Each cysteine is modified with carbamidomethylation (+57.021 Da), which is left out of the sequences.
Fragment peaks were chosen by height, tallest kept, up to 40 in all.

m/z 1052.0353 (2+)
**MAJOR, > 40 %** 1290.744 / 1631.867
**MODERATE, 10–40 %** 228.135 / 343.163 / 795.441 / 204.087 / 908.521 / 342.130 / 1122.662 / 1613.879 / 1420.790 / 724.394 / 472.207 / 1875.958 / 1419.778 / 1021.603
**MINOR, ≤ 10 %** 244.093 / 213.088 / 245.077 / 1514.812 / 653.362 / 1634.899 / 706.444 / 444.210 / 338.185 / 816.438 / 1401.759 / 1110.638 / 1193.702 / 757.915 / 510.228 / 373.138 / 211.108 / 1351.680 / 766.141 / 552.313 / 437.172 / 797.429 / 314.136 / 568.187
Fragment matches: 338.185 is y2 +YR, 552.313 is y4 +TL, 653.362 is y5 +T, 724.394 is y6 +A, 795.441 is y7 +A, 908.521 is y8 +L, 1021.603 is y9 +L, 1122.662 is y10 +T, 1193.702 is y11 +A, 1290.744 is y12 +P, 1419.778 is y13 +E, 1631.867 is y15 +PD, 816.438 is y15++, 1875.958 is y17 +DE, 228.135 is b2 +VQ, 343.163 is b3 +D, 472.207 is b4 +E, 1401.759 is y13-H2O, 1613.879 is y15-H2O, 211.108 is b2-NH3, 444.210 is a4, 213.088 is PD internal, 244.093 is QD internal, 245.077 is DE internal, 342.130 is DEP internal, 373.138 is QDE internal, 1420.790 is y13 13C
Candidates, best first: {"VQDEPDEPATLLAATTLYR": "high"}
Calculated monoisotopic mass: 2102.0532 Da
Error: +1.4 ppm
Bond coverage: 14 of 18
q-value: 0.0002
Residues whose order the peaks leave open: V1-Q2, P5-D6, T16-L17, Y18-R19

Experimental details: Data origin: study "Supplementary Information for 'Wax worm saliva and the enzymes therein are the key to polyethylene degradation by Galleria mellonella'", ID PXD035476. Species: Galleria mellonella. The study asks whether wax worm (Galleria mellonella larva) saliva and its enzymes oxidize and depolymerize polyethylene. Saliva proteins were profiled by shotgun proteomics, and fractions from size exclusion and ion exchange chromatography were analysed to narrow down candidate oxidases. Experimental condition: material: saliva; time: larva; medium: beeswax. The proteins had been digested by trypsin. The mass spectrometer was Q Exactive HF.